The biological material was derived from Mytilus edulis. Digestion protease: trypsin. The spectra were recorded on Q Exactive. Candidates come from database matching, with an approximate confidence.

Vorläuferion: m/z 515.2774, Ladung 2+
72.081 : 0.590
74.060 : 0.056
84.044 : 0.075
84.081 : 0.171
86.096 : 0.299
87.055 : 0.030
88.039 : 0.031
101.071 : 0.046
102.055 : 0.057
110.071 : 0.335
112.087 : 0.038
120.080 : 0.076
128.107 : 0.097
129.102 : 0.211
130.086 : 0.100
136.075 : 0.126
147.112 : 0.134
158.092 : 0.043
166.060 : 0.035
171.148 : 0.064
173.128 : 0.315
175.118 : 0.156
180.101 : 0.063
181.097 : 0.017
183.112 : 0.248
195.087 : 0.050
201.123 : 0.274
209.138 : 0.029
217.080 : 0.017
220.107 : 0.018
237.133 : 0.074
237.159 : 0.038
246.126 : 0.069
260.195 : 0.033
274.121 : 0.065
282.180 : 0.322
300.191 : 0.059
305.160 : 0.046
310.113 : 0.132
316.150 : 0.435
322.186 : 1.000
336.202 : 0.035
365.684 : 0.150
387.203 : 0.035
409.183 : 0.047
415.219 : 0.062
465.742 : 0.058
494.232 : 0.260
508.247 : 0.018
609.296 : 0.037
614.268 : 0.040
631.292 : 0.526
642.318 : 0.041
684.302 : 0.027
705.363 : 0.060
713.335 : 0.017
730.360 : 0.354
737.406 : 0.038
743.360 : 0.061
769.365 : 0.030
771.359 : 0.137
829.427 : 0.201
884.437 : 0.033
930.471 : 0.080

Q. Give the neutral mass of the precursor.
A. Computed: 1028.540 Da. Method: (m/z − 1.00728) × 2.

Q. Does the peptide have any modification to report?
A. No.

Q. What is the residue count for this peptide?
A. Residue count: 9.

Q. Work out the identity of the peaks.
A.
m/z 72.081: imm V
m/z 74.060: imm T
m/z 88.039: imm D
m/z 110.071: imm H
m/z 112.087: imm R-NH3
m/z 120.080: imm F
m/z 158.092: y1-NH3
m/z 173.128: a2
m/z 175.118: y1
m/z 183.112: b2-H2O
m/z 195.087: int. HG
m/z 201.123: b2
m/z 209.138: int. VH-CO
m/z 237.133: int. VH
m/z 282.180: b3-H2O
m/z 300.191: b3
m/z 305.160: y2-NH3
m/z 310.113: int. HGD
m/z 316.150: y5++
m/z 322.186: y2
m/z 336.202: int. VVH
m/z 365.684: y6++
m/z 409.183: int. VHGD
m/z 415.219: y7++
m/z 465.742: y8++
m/z 494.232: y4
m/z 614.268: y5-NH3
m/z 631.292: y5
m/z 713.335: y6-NH3
m/z 730.360: y6
m/z 829.427: y7
m/z 930.471: y8

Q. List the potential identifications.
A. VTVVHGDFR
Reliability: secure
Other possibilities: none

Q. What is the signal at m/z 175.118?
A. The identity of the m/z 175.118 peak is y1: the last residue (R), charge 1+.

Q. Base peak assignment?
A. The annotation at m/z 322.186 is y2, which stands for the last 2 residues (FR), charge 1+.

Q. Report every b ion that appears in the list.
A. b2 and b3.

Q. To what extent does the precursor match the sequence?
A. The m/z should be 515.2774 in theory, so the error is -0.1 ppm.